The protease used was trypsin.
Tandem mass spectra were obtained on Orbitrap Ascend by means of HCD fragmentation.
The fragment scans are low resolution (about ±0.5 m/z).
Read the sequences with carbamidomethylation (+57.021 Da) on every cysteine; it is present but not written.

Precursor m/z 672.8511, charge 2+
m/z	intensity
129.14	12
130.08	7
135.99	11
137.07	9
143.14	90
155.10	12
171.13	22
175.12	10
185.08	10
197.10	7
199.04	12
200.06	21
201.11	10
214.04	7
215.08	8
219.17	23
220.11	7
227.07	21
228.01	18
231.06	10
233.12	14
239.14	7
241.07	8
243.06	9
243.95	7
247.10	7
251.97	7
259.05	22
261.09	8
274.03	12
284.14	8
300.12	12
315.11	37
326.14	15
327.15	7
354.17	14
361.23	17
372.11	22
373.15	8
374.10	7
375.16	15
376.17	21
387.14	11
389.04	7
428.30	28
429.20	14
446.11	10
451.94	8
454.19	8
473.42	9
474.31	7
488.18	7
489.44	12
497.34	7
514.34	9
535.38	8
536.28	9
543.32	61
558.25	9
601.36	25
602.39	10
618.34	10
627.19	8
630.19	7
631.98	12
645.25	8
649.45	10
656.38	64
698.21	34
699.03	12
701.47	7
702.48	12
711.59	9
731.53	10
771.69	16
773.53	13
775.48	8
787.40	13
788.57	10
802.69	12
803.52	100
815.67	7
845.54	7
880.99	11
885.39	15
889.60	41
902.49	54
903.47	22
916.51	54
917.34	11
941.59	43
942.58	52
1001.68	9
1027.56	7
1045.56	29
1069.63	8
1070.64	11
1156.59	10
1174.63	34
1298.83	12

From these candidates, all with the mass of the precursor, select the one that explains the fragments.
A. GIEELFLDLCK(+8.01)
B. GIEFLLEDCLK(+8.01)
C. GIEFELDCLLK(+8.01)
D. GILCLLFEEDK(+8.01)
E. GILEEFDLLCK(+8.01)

A

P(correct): 0.99
Annotated peaks:
m/z 155.10: y1
m/z 315.11: y2
m/z 428.30: y3
m/z 543.32: y4
m/z 656.38: y5
m/z 803.52: y6
m/z 916.51: y7
m/z 1045.56: y8
m/z 1174.63: y9
m/z 171.13: b2
m/z 300.12: b3
m/z 429.20: b4
m/z 1027.56: y8-H2O
m/z 1156.59: y9-H2O
m/z 143.14: a2
m/z 514.34: a5 or y8-H2O(2+)
m/z 917.34: y7+i